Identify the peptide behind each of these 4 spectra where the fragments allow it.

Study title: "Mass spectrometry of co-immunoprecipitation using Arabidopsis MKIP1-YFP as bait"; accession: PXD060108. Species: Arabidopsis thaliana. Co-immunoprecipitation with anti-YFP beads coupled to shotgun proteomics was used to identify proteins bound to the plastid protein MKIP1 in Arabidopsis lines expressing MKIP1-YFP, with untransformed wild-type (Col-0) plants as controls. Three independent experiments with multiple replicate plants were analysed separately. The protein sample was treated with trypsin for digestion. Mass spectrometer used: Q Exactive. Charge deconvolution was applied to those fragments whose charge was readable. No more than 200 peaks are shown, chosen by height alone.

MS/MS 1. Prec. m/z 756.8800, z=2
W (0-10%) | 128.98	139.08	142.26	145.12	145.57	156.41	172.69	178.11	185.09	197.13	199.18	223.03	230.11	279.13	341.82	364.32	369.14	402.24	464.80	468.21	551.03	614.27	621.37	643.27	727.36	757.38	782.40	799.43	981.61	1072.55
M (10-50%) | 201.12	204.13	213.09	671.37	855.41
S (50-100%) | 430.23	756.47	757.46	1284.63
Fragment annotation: y2 +GK (204.13); y4 +PE (430.23); y6 +IQ (671.37); y7 +Q (799.43); y10 +SSV (1072.55); y12 +PD (1284.63); y7-NH3 (782.40); a2 (201.12); internal PD-CO (185.09); internal PD (213.09); internal PDSSVQ (614.27)
Match: DIPDSSVQIQPEGK [0.90]
Modified residues: none
Observed mass: 1511.745 Da

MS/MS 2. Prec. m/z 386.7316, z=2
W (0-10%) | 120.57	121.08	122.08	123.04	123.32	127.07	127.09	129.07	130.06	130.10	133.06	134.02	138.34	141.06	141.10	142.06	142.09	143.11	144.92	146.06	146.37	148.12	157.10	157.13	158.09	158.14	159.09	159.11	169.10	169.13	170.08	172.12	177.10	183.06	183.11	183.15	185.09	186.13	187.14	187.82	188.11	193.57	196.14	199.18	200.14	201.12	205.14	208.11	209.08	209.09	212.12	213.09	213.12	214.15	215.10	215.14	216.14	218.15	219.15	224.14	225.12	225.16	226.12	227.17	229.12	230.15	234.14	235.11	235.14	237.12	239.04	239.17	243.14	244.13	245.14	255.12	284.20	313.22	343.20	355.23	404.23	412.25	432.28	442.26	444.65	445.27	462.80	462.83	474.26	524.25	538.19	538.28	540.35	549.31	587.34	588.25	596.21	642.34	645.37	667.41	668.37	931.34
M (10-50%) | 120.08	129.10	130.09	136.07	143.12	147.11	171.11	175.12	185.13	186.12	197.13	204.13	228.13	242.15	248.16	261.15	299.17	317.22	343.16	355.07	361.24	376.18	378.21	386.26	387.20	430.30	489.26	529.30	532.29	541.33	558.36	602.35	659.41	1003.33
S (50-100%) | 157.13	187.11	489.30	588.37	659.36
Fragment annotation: y1 +K (147.11); y2 +N (261.15); y3 +D (376.18); y4 +I (489.26); y4++ (245.14); y5 +I (602.35); b2 +LG (171.11); b3 +I (284.20); y1-H2O (129.10); y1-NH3 (130.09); y2-H2O (243.14); y2-NH3 (244.13); y6-NH3 (642.34); a2 (143.12); internal IDN (343.16); y1-H2O 13C (130.10); y1 13C (148.12); b2 13C (172.12)
Match: LGIIDNK [0.95]
Modified residues: none
Observed mass: 771.449 Da

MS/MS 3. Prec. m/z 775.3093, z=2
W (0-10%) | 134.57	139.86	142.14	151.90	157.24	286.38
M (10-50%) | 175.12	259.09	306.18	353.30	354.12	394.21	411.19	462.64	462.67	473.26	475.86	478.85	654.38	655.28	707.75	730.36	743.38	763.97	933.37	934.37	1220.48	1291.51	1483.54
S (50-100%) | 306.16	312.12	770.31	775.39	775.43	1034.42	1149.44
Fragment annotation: y1 +R (175.12); y2 +M (306.16); y5 +SFD (655.28); y6 +D (770.31); y7 +Y (933.37); y8 +T (1034.42); y9 +D (1149.44); y10 +A (1220.48); y11 +A (1291.51); b2 +EE (259.09); b3-H2O (312.12); y7 13C (934.37)
Match: EEAADTYDSFDMR [0.99]
Modified residues: none
Observed mass: 1548.604 Da

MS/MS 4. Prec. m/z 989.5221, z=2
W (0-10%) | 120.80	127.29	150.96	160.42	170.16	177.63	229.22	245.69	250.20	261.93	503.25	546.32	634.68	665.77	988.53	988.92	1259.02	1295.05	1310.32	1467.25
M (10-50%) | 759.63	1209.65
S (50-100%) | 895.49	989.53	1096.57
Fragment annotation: y4 (503.25); y8 (895.49); y10 +SN (1096.57); y11 +I (1209.65)
Match: LAEGQNGVISNPPVVDNVR [0.60]
Observed mass: 1977.030 Da